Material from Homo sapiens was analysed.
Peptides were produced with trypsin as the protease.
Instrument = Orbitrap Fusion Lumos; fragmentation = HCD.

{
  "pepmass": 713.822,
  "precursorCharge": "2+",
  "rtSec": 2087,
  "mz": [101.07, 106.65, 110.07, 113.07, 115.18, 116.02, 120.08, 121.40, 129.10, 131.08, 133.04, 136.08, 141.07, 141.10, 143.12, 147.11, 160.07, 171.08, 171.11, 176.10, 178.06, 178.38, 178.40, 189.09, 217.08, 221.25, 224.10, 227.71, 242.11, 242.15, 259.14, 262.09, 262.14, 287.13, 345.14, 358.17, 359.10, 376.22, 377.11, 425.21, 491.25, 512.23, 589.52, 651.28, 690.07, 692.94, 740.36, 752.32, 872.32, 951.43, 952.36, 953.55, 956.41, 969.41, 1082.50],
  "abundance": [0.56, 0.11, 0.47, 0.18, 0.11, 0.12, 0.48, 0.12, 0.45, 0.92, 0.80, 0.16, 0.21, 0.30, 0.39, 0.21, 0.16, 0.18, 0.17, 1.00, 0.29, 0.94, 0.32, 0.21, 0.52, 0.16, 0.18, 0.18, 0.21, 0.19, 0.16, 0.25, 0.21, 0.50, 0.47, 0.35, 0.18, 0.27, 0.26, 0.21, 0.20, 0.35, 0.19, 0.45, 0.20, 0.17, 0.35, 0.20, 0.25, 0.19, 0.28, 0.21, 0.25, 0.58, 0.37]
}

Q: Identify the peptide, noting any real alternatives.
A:
* SEQLGGDVESYDK (confidence 99%)

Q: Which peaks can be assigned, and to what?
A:
y1	147.11
y2	262.14
y3	425.21
y4	512.23
y9	969.41
y10	1082.50
b2	217.08
b3	345.14
y1-18	129.10
a2	189.09
imm. Q	101.07
imm. Y	136.08

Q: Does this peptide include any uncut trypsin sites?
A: No, none.

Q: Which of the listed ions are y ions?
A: y1, y2, y3, y4, y9 and y10.

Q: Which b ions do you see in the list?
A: b2 and b3.

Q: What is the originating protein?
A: Mucin-5B (MUC5B, Q9HC84), residues 1520 to 1532.